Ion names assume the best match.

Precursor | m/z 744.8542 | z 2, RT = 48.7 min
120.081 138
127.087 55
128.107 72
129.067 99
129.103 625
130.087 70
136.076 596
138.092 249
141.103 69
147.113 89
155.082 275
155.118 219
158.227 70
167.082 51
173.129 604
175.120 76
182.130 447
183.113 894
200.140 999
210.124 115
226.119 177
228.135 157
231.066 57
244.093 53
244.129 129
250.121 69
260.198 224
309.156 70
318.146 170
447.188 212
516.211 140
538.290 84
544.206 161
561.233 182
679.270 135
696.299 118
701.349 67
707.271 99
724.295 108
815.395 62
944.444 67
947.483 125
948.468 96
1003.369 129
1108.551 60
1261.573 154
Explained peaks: y2+ +KL (260.198), y4+ +YD (538.290), y5+ +Y (701.349), y6+ +N (815.395), y7+ +E (944.444), y10+ +PGY (1261.573), b2+ +QV (228.135), b2-H2O+ (210.124), a2+ (200.140), int. PGY (318.146), int. PGYE (447.188), int. PGYEN (561.233), int. PGYENY (724.295), Imm-Y (136.076)
What it could be:
  QVPGYENYYDKL - very likely, 95%
Mods: none
Formula: C69H97N15O22
Precursor error: +0.4 ppm
Intensity explained: 36%
Bonds covered: 6 of 11
Specificity: one end was not made by the enzyme
Stretches of unproven order: Q1-V2, P3-Y5, Y9-D10, K11-L12

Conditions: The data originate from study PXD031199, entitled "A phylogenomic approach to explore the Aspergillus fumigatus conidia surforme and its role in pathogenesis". Experimental condition: material: conidial surface peptides (trypsin shaving); medium: potato dextrose agar. The peptides come from proteins digested with trypsin. What were the spectra measured on? Q Exactive HF.